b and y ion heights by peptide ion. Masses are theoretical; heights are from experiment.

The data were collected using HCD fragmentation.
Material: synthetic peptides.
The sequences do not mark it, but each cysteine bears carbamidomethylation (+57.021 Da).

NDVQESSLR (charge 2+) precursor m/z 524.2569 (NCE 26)
175.12,35 [y1]
230.08,555 [b2]
288.20,21 [y2]
329.15,425 [b3]
360.19,50 [y6^2]
375.24,59 [y3]
409.72,84 [y7^2]
457.20,36 [b4]
462.27,234 [y4]
467.24,9 [y8^2]
586.25,28 [b5]
591.31,466 [y5]
673.28,2 [b6]
719.37,999 [y6]
818.44,382 [y7]
933.46,48 [y8]

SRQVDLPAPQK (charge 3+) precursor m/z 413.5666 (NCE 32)
147.11,47 [y1]
186.60,7 [b3^2]
244.14,54 [b2]
270.66,187 [y5^2]
275.17,48 [y2]
293.65,45 [b5^2]
372.22,595 [y3]
443.26,157 [y4]
471.27,73 [b4]
540.31,318 [y5]
586.29,999 [b5]
653.40,19 [y6]
699.38,115 [b6]
768.43,6 [y7]
867.47,7 [b8]

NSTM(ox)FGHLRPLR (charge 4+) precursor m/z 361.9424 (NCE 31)
175.12,222 [y1]
193.13,20 [y3^2]
202.08,30 [b2]
264.50,164 [y6^3]
271.18,75 [y4^2]
283.51,72 [y7^3]
288.20,21 [y2]
327.72,560 [y5^2]
332.53,124 [y8^3]
381.55,25 [y9^3]
385.26,248 [y3]
396.25,327 [y6^2]
415.23,19 [y10^3]
424.76,919 [y7^2]
444.24,20 [y11^3]
498.30,999 [y8^2]
541.36,19 [y4]
571.82,125 [y9^2]

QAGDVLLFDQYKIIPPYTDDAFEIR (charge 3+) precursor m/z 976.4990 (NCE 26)
175.12,60 [y1]
200.10,56 [b2]
288.20,52 [y2]
372.15,59 [b4]
471.22,28 [b5]
584.30,33 [b6]
613.79,32 [y10^2]
662.31,999 [y11^2]
697.39,63 [b7]
746.40,130 [b13^2]
839.45,41 [y14^2]
959.48,107 [b9]
966.45,53 [y8]
1116.05,48 [y18^2]
1129.52,77 [y9]
1147.07,42 [b20^2]
1172.60,69 [y19^2]
1226.57,71 [y10]
1229.14,66 [y20^2]
1278.67,50 [y21^2]
1323.62,696 [y11]
1364.70,61 [y23^2]
1604.87,58 [b14]

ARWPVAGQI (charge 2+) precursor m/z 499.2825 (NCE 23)
132.10,402 [y1]
228.15,127 [b2]
260.16,72 [y2]
317.18,132 [y3]
341.20,91 [b6^2]
369.71,138 [b7^2]
388.22,103 [y4]
414.22,218 [b3]
433.74,679 [b8^2]
584.34,58 [y6]
610.35,796 [b5]
681.38,999 [b6]
738.40,397 [b7]
770.42,112 [y7]
866.46,781 [b8]

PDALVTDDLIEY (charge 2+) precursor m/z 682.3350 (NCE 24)
182.08,999 [y1]
213.09,28 [b2]
284.12,99 [b3]
311.12,580 [y2]
397.21,257 [b4]
424.21,100 [y3]
496.28,488 [b5]
537.29,19 [y4]
597.32,125 [b6]
652.32,14 [y5]
712.35,91 [b7]
767.35,8 [y6]
827.38,199 [b8]
868.39,100 [y7]
940.46,616 [b9]
967.46,19 [y8]
1053.55,447 [b10]
1182.59,289 [b11]

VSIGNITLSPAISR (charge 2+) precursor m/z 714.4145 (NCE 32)
175.12,34 [y1]
187.11,89 [b2]
262.15,61 [y2]
300.19,11 [b3]
357.21,25 [b4]
375.24,16 [y3]
446.27,10 [y4]
471.26,44 [b5]
543.32,242 [y5]
584.34,45 [b6]
621.36,6 [y12^2]
630.36,385 [y6]
685.39,7 [b7]
743.44,309 [y7]
798.47,4 [b8]
844.49,999 [y8]
885.50,2 [b9]
957.57,207 [y9]
1053.59,4 [b11]
1071.62,124 [y10]
1128.64,311 [y11]
1241.72,27 [y12]
1328.75,12 [y13]

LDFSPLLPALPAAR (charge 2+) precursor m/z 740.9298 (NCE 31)
175.12,17 [y1]
229.12,76 [b2]
246.16,3 [y2]
317.19,2 [y3]
348.21,29 [y7^2]
376.19,47 [b3]
404.76,25 [y8^2]
414.25,91 [y4]
463.22,43 [b4]
509.82,39 [y10^2]
527.33,19 [y5]
553.34,9 [y11^2]
560.27,39 [b5]
598.37,23 [y6]
673.36,48 [b6]
695.42,999 [y7]
786.44,23 [b7]
808.50,131 [y8]
921.59,53 [y9]
954.53,2 [b9]
1018.64,370 [y10]
1067.61,2 [b10]
1105.67,55 [y11]
1252.74,13 [y12]
1367.77,4 [y13]

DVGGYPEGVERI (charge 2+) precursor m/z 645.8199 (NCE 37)
132.10,7 [y1]
215.10,190 [b2]
272.12,95 [b3]
288.20,75 [y2]
329.15,247 [b4]
400.22,281 [y7^2]
417.25,47 [y3]
481.75,15 [y8^2]
492.21,20 [b5]
516.31,17 [y4]
573.34,276 [y5]
702.38,128 [y6]
799.43,999 [y7]
962.49,54 [y8]
1019.52,58 [y9]
1076.54,261 [y10]

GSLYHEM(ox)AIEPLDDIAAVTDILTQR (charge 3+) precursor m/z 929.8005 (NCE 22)
175.12,98 [y1]
303.18,117 [y2]
404.23,642 [y3]
517.31,265 [y4]
544.31,62 [y10^2]
574.26,28 [b10^2]
600.85,22 [y11^2]
622.78,23 [b11^2]
630.39,100 [y5]
679.33,73 [b12^2]
736.84,41 [b13^2]
745.42,372 [y6]
794.35,343 [b14^2]
820.95,239 [y15^2]
846.47,999 [y7]
850.90,546 [b15^2]
885.47,59 [y16^2]
886.41,730 [b16^2]
905.38,35 [b8]
921.93,738 [b17^2]
945.54,538 [y8]
971.47,671 [b18^2]
1016.57,592 [y9]
1021.99,260 [b19^2]
1079.50,92 [b20^2]
1087.61,652 [y10]
1136.05,184 [b21^2]
1147.51,369 [b10]
1184.10,36 [y21^2]
1192.59,218 [b22^2]
1200.69,41 [y11]
1243.11,41 [b23^2]
1307.14,36 [b24^2]
1430.75,31 [y13]
1700.78,33 [b15]

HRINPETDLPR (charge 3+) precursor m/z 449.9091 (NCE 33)
147.59,63 [b2^2]
175.12,154 [y1]
204.13,12 [b3^2]
261.15,490 [b4^2]
272.17,241 [y2]
294.17,190 [b2]
301.17,41 [y5^2]
309.68,343 [b5^2]
365.69,66 [y6^2]
374.20,299 [b6^2]
385.26,682 [y3]
407.25,44 [b3]
414.22,105 [y7^2]
424.72,46 [b7^2]
482.24,86 [b8^2]
500.28,330 [y4]
521.29,999 [b4]
601.33,918 [y5]
605.83,66 [y10^2]
730.37,192 [y6]
747.39,89 [b6]
827.43,131 [y7]
963.46,43 [b8]